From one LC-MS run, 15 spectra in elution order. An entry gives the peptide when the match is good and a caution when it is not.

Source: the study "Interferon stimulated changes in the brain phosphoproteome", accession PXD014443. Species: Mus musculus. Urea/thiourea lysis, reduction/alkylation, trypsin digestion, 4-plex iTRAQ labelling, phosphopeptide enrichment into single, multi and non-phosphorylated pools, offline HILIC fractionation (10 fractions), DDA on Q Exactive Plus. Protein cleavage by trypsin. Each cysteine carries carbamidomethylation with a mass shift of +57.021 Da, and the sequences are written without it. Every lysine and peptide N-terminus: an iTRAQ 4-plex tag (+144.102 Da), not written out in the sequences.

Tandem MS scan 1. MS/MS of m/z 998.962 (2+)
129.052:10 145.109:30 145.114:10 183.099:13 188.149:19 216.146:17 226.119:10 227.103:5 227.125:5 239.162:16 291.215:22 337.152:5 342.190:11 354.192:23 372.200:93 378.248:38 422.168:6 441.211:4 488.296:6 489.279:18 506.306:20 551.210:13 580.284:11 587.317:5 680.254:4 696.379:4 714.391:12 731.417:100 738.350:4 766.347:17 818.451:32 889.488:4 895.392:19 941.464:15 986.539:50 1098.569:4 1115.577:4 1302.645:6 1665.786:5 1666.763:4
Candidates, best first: {"ASS(+79.97)PEGEEPASPQQSK": 0.95, "AS(+79.97)SPEGEEPASPQQSK": 0.05}
These differ only in where the modification sits.
Taxon: Mus musculus
Neutral mass: 1995.909 Da
Assigned peaks, taking the likeliest candidate: 145.109 = tag ion; 188.149 = a1; 216.146 = b1; 226.119 = internal PQ; 227.103 = internal PE; 291.215 = y1; 372.200 = b3-H3PO4; 378.248 = y2; 441.211 = internal SPQQ; 488.296 = y3-H2O; 489.279 = y3-NH3; 506.306 = y3; 714.391 = y5-NH3; 731.417 = y5; 818.451 = y6; 889.488 = y7; 986.539 = y8; 1115.577 = y9

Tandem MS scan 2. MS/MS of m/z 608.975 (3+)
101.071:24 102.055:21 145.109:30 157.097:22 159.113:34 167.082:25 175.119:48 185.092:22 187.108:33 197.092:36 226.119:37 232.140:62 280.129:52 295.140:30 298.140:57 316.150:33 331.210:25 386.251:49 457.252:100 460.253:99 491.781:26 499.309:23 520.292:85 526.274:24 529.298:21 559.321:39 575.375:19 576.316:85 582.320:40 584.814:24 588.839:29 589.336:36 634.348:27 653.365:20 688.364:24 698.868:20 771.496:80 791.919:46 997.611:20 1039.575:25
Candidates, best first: {"SVEVEGPSKS(+79.97)PQGR": 0.95}
Taxon: Mus musculus
Neutral mass: 1823.903 Da
Assigned peaks: 101.071 = imm(Q); 102.055 = imm(E); 145.109 = tag ion; 157.097 = internal PS-CO; 167.082 = internal PS-H2O; 175.119 = y1; 185.092 = internal PS; 226.119 = internal PQ; 232.140 = b1; 331.210 = b2; 457.252 = y4; 460.253 = b3; 491.781 = y8-H3PO4++; 520.292 = y9-H3PO4++; 526.274 = y5-H3PO4; 559.321 = b4; 576.316 = prec-H3PO4+++; 584.814 = y10-H3PO4++; 634.348 = y11-H3PO4++; 688.364 = b5; 698.868 = y12-H3PO4++; 1039.575 = y9-H3PO4

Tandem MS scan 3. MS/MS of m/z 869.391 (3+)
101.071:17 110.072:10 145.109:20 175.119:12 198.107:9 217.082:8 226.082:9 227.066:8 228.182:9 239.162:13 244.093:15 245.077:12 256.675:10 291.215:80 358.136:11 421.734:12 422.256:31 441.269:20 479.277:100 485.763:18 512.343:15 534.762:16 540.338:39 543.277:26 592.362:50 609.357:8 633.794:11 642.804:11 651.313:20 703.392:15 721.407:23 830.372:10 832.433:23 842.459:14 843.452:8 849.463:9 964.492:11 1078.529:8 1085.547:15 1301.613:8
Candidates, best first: {"RAS(+79.97)VSTNQDTDENDQELGMK": 0.60, "RASVS(+79.97)TNQDTDENDQELGMK": 0.20, "RASVST(+79.97)NQDTDENDQELGMK": 0.15}
These differ only in where the modification sits.
Taxon: Mus musculus
Neutral mass: 2605.151 Da
Assigned peaks, taking the likeliest candidate: 101.071 = imm(Q); 145.109 = tag ion; 217.082 = internal DT; 227.066 = internal DE-H2O; 244.093 = internal QD; 245.077 = internal DE; 291.215 = y1; 358.136 = internal NQD; 421.734 = b7-H3PO4++; 422.256 = y2; 441.269 = b3-H3PO4; 479.277 = y3; 485.763 = b8-H3PO4++; 540.338 = b4-H3PO4; 543.277 = b9-H3PO4++; 592.362 = y4; 651.313 = b11-H3PO4++; 703.392 = y5-H2O; 721.407 = y5; 830.372 = b14-H3PO4++; 832.433 = y6-NH3; 842.459 = b7-H3PO4; 849.463 = y6; 964.492 = y7; 1078.529 = y8; 1085.547 = b9-H3PO4; 1301.613 = b11-H3PO4

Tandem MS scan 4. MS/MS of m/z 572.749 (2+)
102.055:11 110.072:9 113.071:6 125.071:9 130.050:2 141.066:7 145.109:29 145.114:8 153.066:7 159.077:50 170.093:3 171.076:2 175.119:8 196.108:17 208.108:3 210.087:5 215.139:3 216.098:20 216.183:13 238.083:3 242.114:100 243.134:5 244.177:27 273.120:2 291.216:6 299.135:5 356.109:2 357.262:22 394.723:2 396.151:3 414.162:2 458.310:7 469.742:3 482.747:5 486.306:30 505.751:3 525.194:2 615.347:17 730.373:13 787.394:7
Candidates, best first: {"VIEEDGTS(+79.97)A": 0.95}
Taxon: Mus musculus
Neutral mass: 1143.483 Da
Assigned peaks: 102.055 = imm(E); 145.109 = tag ion; 159.077 = y2-H3PO4; 216.183 = a1; 244.177 = b1; 357.262 = b2; 458.310 = a3; 486.306 = b3; 615.347 = b4; 730.373 = b5; 787.394 = b6

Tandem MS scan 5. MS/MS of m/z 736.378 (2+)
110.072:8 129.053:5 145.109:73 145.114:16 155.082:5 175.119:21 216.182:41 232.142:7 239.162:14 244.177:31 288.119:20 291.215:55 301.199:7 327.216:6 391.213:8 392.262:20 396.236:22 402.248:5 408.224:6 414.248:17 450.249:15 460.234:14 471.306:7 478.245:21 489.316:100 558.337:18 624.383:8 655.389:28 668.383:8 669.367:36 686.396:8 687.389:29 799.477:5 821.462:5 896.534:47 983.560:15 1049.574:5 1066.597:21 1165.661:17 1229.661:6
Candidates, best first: {"VM(+15.99)SPLQS(+79.97)PTK": 0.99}
Taxon: Mus musculus
Neutral mass: 1470.741 Da
Assigned peaks: 145.109 = tag ion; 216.182 = a1; 244.177 = b1; 291.215 = y1; 327.216 = b2-CH4SO; 391.213 = b2; 392.262 = y2; 414.248 = b3-CH4SO; 450.249 = a3; 460.234 = b3-H2O; 471.306 = y3-H2O; 478.245 = b3; 489.316 = y3; 558.337 = y4-H3PO4; 624.383 = b5-CH4SO; 686.396 = y5-H3PO4; 687.389 = prec-H3PO4++; 799.477 = y6-H3PO4; 896.534 = y7-H3PO4; 983.560 = y8-H3PO4

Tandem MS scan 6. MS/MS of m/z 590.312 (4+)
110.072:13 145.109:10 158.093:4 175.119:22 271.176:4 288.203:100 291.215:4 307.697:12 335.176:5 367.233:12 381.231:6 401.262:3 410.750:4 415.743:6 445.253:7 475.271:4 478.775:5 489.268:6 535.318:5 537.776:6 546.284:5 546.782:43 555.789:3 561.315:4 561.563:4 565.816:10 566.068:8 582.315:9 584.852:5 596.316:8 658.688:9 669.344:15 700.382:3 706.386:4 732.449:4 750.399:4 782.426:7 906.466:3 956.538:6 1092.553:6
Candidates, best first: {"QKS(+79.97)FSEDVISHKGDLR": 0.98}
Taxon: Mus musculus
Neutral mass: 2357.219 Da
Assigned peaks: 110.072 = imm(H); 145.109 = tag ion; 158.093 = y1-NH3; 175.119 = y1; 271.176 = y2-NH3; 288.203 = y2; 307.697 = b3-H3PO4++; 381.231 = b4-H3PO4++; 445.253 = internal KGD; 478.775 = y7++; 489.268 = b6-H3PO4++; 535.318 = y8++; 546.782 = b7-H3PO4++; 565.816 = prec-H3PO4++++; 566.068 = prec-H3PO4++++ isotope; 582.315 = internal HKGD; 584.852 = y9++; 596.316 = b8-H3PO4++; 732.449 = y5; 750.399 = y12++; 956.538 = y7; 1092.553 = b15++

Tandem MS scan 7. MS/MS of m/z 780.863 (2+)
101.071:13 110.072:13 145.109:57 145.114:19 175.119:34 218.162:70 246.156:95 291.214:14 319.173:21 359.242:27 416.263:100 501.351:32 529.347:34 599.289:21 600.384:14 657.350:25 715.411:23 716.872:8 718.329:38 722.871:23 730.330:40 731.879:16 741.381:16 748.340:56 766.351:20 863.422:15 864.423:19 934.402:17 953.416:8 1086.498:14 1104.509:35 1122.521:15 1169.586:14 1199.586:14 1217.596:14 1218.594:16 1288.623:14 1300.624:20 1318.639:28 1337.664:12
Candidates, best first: {"TLGLADS(+79.97)GQRSTM": 0.35, "TLGLADSGQRS(+79.97)TM": 0.30, "TLGLADSGQRST(+79.97)M": 0.30}
These differ only in where the modification sits.
Taxon: Mus musculus
Neutral mass: 1559.711 Da
Assigned peaks, taking the likeliest candidate: 101.071 = imm(Q); 145.109 = tag ion; 218.162 = a1; 246.156 = b1; 359.242 = b2; 416.263 = b3; 501.351 = a4; 529.347 = b4; 600.384 = b5; 657.350 = b12-H3PO4++; 715.411 = b6; 731.879 = prec-H3PO4++; 748.340 = y7-H3PO4; 934.402 = y9-H3PO4; 1104.509 = y11-H3PO4; 1217.596 = y12-H3PO4; 1218.594 = y12-H3PO4 isotope

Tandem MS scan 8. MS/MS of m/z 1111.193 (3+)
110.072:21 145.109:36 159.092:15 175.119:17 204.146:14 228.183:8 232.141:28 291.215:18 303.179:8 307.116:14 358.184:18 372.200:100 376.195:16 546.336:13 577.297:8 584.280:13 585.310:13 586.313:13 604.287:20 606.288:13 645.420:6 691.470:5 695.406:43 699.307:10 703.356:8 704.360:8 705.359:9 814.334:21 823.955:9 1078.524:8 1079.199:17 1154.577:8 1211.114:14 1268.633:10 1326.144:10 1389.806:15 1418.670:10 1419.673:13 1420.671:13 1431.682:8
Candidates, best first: {"SAS(+79.97)PDDDLGSSNWEAADLGNEERKQK": 0.90}
Taxon: Mus musculus
Neutral mass: 3330.557 Da
Assigned peaks: 145.109 = tag ion; 159.092 = imm(W); 204.146 = a1; 232.141 = b1; 291.215 = y1; 303.179 = b2; 372.200 = b3-H3PO4; 584.280 = b5-H3PO4; 691.470 = y3; 695.406 = y9++; 699.307 = b6-H3PO4; 814.334 = b7-H3PO4; 823.955 = y12++; 1078.524 = prec-H3PO4+++; 1389.806 = y9; 1431.682 = y23++

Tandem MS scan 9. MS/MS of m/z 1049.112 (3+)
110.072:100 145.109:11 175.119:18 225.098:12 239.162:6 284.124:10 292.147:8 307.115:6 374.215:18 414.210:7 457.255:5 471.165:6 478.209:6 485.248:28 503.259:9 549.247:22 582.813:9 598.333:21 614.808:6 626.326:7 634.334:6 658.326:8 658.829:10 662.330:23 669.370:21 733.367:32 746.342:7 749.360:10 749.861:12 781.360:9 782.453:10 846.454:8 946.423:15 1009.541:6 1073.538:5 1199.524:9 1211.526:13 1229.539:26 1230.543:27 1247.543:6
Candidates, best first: {"M(+15.99)EGAIAISSAHSMDAADPADAES(+79.97)SSEGAAR": 0.35, "M(+15.99)EGAIAISSAHSMDAADPADAESSS(+79.97)EGAAR": 0.35, "M(+15.99)EGAIAISSAHSMDAADPADAESS(+79.97)SEGAAR": 0.25}
These differ only in where the modification sits.
Taxon: Mus musculus
Neutral mass: 3144.314 Da
Assigned peaks, taking the likeliest candidate: 110.072 = imm(H); 145.109 = tag ion; 175.119 = y1; 225.098 = internal HS; 284.124 = internal ADP; 292.147 = b1; 374.215 = y4; 414.210 = b3-CH4SO; 471.165 = internal HSMD; 478.209 = b3; 485.248 = y5-H2O; 503.259 = y5; 549.247 = b4; 598.333 = b5-CH4SO; 614.808 = b11++; 634.334 = a5; 658.326 = b12++; 658.829 = b12++ isotope; 662.330 = b5; 669.370 = b6-CH4SO; 733.367 = b6; 746.342 = y8-H3PO4; 781.360 = b14++; 782.453 = b7-CH4SO; 846.454 = b7; 946.423 = y10-H3PO4; 1073.538 = b10-H2O; 1229.539 = y13-H3PO4; 1230.543 = y13-H3PO4 isotope

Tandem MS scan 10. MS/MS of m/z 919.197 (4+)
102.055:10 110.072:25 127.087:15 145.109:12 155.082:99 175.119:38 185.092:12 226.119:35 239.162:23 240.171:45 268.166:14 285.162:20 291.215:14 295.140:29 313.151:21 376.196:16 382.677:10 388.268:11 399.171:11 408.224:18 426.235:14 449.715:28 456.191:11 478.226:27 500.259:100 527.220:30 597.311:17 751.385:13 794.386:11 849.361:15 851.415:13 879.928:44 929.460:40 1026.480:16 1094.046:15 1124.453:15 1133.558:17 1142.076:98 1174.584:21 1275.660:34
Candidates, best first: {"QSGT(+79.97)PPGM(+15.99)GAPGIPGASIVGGAGGREPSTTSGGGQLNR": 0.70, "QS(+79.97)GTPPGM(+15.99)GAPGIPGASIVGGAGGREPSTTSGGGQLNR": 0.20}
These differ only in where the modification sits.
Taxon: Mus musculus
Neutral mass: 3672.759 Da
Assigned peaks, taking the likeliest candidate: 102.055 = imm(E); 127.087 = internal PG-CO; 145.109 = tag ion; 155.082 = internal PG; 175.119 = y1; 185.092 = internal PS; 226.119 = internal GAP; 268.166 = internal PGI; 313.151 = internal PGAS; 399.171 = internal PPGM(+15.99); 426.235 = internal PGASI; 456.191 = internal PPGM(+15.99)G; 500.259 = b4-H3PO4; 597.311 = b5-H3PO4; 751.385 = b7-H3PO4; 849.361 = b7; 851.415 = y18++; 879.928 = y19++; 929.460 = y20++; 1026.480 = b10-H3PO4; 1124.453 = b10; 1133.558 = y25-NH3++; 1142.076 = y25++; 1174.584 = y12; 1275.660 = y28++

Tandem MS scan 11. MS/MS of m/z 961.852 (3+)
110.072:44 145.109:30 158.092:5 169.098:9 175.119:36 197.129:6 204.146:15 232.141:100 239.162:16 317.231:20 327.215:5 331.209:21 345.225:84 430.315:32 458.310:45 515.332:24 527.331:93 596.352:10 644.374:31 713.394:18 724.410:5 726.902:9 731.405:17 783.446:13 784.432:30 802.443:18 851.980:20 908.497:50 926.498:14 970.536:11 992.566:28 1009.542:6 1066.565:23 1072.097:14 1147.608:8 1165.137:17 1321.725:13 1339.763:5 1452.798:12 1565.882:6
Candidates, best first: {"SLLGESAPALHLNKGTPSQS(+79.97)PVVGR": 0.95}
Taxon: Mus musculus
Neutral mass: 2882.534 Da
Assigned peaks: 110.072 = imm(H); 145.109 = tag ion; 158.092 = y1-NH3; 169.098 = internal AP; 175.119 = y1; 197.129 = internal PV; 204.146 = a1; 232.141 = b1; 317.231 = a2; 327.215 = b2-H2O; 331.209 = y3; 345.225 = b2; 430.315 = a3; 458.310 = b3; 515.332 = b4; 527.331 = y5; 596.352 = y6-H3PO4; 644.374 = b5; 713.394 = b6-H2O; 724.410 = b13++; 726.902 = y13-H3PO4++; 731.405 = b6; 783.446 = y14-H3PO4++; 784.432 = b7-H2O; 802.443 = b7; 908.497 = y9-H3PO4; 970.536 = b9; 992.566 = y18-H3PO4++; 1009.542 = y10-H3PO4; 1066.565 = y11-H3PO4; 1452.798 = y13-H3PO4; 1565.882 = y14-H3PO4

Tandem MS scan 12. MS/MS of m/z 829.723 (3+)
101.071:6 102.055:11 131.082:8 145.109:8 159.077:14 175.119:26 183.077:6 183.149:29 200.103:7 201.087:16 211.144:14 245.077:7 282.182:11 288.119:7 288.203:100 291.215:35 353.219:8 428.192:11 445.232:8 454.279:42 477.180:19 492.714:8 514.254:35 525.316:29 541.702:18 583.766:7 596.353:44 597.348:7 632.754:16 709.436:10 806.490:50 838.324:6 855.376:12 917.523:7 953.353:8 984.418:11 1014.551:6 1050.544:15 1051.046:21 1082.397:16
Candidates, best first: {"HYS(+79.97)PEDELSAEAQPIAAYK": 0.90}
Neutral mass: 2486.147 Da
Assigned peaks: 101.071 = imm(Q); 102.055 = imm(E); 131.082 = internal SA-CO; 145.109 = tag ion; 159.077 = internal SA; 183.077 = internal AE-H2O; 183.149 = internal PI-CO; 200.103 = internal AQ; 201.087 = internal AE; 211.144 = internal PI; 245.077 = internal ED; 282.182 = internal PIA; 288.119 = internal SAE; 291.215 = y1; 353.219 = internal PIAA; 428.192 = b6-H3PO4++; 445.232 = b2; 454.279 = y2; 477.180 = b6++; 492.714 = b7-H3PO4++; 514.254 = b3-H3PO4; 525.316 = y3; 541.702 = b7++; 596.353 = y4; 632.754 = b9-H2O++; 709.436 = y5; 806.490 = y6; 838.324 = b5; 855.376 = b6-H3PO4; 917.523 = y7-NH3; 953.353 = b6; 984.418 = b7-H3PO4; 1082.397 = b7

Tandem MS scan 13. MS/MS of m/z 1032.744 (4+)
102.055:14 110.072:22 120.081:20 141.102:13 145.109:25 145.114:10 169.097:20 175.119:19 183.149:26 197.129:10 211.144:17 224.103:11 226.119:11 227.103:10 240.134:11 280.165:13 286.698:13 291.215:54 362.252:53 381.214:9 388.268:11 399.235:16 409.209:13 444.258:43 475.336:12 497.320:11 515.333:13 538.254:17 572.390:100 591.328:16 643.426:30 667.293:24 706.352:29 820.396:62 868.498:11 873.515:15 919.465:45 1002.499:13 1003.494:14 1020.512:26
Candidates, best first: {"VAEFNNVT(+79.97)PLSEEEVTSVKDM(+15.99)S(+79.97)PSAETEAPLAK": 0.35, "VAEFNNVT(+79.97)PLSEEEVTSVKDM(+15.99)SPS(+79.97)AETEAPLAK": 0.10, "VAEFNNVTPLSEEEVTSVKDM(+15.99)S(+79.97)PS(+79.97)AETEAPLAK": 0.10, "VAEFNNVT(+79.97)PLSEEEVTS(+79.97)VKDM(+15.99)SPSAETEAPLAK": 0.05}
These differ only in where the modification sits.
Neutral mass: 4126.947 Da
Assigned peaks, taking the likeliest candidate: 102.055 = imm(E); 120.081 = imm(F); 141.102 = internal AP-CO; 145.109 = tag ion; 169.097 = internal AP; 183.149 = internal PL-CO; 211.144 = internal PL; 286.698 = y4++; 291.215 = y1; 362.252 = y2; 444.258 = b3; 475.336 = y3; 572.390 = y4; 591.328 = b4; 643.426 = y5; 873.515 = y7

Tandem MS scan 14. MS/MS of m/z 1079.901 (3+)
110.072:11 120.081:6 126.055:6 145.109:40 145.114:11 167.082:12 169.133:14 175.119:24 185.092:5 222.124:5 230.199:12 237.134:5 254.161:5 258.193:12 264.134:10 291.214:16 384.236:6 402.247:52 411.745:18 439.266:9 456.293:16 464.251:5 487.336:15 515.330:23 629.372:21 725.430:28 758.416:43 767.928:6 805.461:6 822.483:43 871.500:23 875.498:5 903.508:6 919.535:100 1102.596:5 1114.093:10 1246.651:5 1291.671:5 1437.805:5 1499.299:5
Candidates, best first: {"LSGINEIPRPFS(+79.97)PPVTSNTSPPPTAPLAR": 0.80, "LSGINEIPRPFSPPVTSNTS(+79.97)PPPTAPLAR": 0.05}
These differ only in where the modification sits.
Taxon: Mus musculus
Neutral mass: 3236.681 Da
Assigned peaks, taking the likeliest candidate: 120.081 = imm(F); 145.109 = tag ion; 167.082 = internal SP-H2O; 175.119 = y1; 185.092 = internal SP; 230.199 = a1; 254.161 = internal PR; 258.193 = b1; 384.236 = b3-H2O; 402.247 = b3; 411.745 = y8++; 439.266 = y4-NH3; 456.293 = y4; 464.251 = internal PPPTA; 487.336 = a4; 515.330 = b4; 629.372 = b5; 725.430 = y7; 758.416 = b6; 767.928 = b13-H3PO4++; 805.461 = y8-NH3; 822.483 = y8; 871.500 = b7; 919.535 = y9; 1291.671 = y13-NH3; 1437.805 = b12-H3PO4

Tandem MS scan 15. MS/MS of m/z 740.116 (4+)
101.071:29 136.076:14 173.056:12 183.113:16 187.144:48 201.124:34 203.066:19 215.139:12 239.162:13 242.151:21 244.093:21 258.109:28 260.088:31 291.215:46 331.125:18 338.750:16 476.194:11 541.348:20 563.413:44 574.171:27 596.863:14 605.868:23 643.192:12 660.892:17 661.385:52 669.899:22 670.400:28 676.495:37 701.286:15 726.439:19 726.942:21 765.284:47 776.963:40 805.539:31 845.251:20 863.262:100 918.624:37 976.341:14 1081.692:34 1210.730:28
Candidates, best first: {"S(+79.97)M(+15.99)DSSDLSDGAVTLQEYLELKK": 0.99}
Taxon: Mus musculus
Neutral mass: 2956.435 Da
Assigned peaks: 101.071 = imm(Q); 136.076 = imm(Y); 173.056 = internal DG; 183.113 = internal LS-H2O; 187.144 = internal TL-CO; 201.124 = internal LS; 203.066 = internal DS; 215.139 = internal TL; 242.151 = internal LQ; 244.093 = internal DGA; 258.109 = internal QE; 260.088 = internal SDG; 291.215 = y1; 331.125 = internal SDGA; 338.750 = y3++; 476.194 = b3-H3PO4; 541.348 = y6++; 563.413 = y2; 574.171 = b3; 596.863 = y7-H2O++; 605.868 = y7++; 643.192 = b4-H2O; 660.892 = y8-H2O++; 669.899 = y8++; 670.400 = y8++ isotope; 676.495 = y3; 726.439 = y9++; 726.942 = y9++ isotope; 765.284 = b6-H3PO4; 776.963 = y10++; 805.539 = y4; 845.251 = b6-H2O; 863.262 = b6; 918.624 = y5; 976.341 = b7; 1081.692 = y6; 1210.730 = y7